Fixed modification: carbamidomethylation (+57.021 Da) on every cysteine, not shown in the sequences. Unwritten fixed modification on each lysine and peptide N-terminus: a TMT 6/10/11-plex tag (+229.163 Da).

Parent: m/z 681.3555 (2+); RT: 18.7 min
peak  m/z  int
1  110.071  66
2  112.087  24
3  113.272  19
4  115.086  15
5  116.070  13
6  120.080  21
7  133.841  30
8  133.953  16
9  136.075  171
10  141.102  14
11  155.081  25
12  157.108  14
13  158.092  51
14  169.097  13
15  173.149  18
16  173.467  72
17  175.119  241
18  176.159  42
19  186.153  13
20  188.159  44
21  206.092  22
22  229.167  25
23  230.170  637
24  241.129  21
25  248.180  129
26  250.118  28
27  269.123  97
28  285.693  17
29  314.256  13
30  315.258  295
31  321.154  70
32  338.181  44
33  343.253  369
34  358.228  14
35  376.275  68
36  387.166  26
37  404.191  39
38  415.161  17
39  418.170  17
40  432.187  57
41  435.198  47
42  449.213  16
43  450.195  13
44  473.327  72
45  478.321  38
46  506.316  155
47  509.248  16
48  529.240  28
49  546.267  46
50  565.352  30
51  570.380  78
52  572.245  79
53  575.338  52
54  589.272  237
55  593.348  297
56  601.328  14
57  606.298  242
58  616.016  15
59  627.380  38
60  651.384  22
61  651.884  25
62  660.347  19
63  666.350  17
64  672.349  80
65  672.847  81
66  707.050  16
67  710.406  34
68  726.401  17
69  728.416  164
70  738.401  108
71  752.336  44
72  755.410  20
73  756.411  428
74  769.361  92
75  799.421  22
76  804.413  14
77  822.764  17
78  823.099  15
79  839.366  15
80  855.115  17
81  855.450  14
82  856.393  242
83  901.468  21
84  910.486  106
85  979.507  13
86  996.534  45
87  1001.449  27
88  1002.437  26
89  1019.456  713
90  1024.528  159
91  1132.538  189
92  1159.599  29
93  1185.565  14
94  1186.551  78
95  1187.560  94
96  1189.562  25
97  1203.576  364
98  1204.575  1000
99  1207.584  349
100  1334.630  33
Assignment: IYSYPGNYR
Assignment confidence: very high
Alternatives: n/a
Modified residues: only the fixed ones | Chemical formula: C61[13C]4H93N14[15N]O17 | Share of listed intensity explained: 60% | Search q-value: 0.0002 | Source protein: Glutathione S-transferase-like protein (CTHT_0020140, G0S391) | Protein positions: 7-15
Fragment annotation:
- 112.087: imm R-17
- 136.075: imm Y
- 155.081: int PG
- 157.108: y1-18
- 158.092: y1-17
- 175.119: y1
- 230.170: whole tag
- 269.123: int PGN
- 315.258: a1
- 321.154: y2-17
- 338.181: y2
- 343.253: b1
- 432.187: int YPGN
- 435.198: y3-17
- 478.321: a2
- 506.316: b2
- 509.248: y4
- 565.352: a3
- 575.338: b3-18
- 589.272: y5-17
- 593.348: b3
- 606.298: y5
- 672.349: prec-18^2+
- 672.847: prec-17^2+
- 728.416: a4
- 738.401: b4-18
- 752.336: y6-17
- 756.411: b4
- 769.361: y6
- 839.366: y7-17
- 856.393: y7
- 910.486: b6
- 996.534: a7
- 1001.449: y8-18
- 1002.437: y8-17
- 1019.456: y8
- 1024.528: b7

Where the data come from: Biological source: Thermochaetoides thermophila. For digestion, trypsin was used. Setup: Q Exactive Plus, HCD.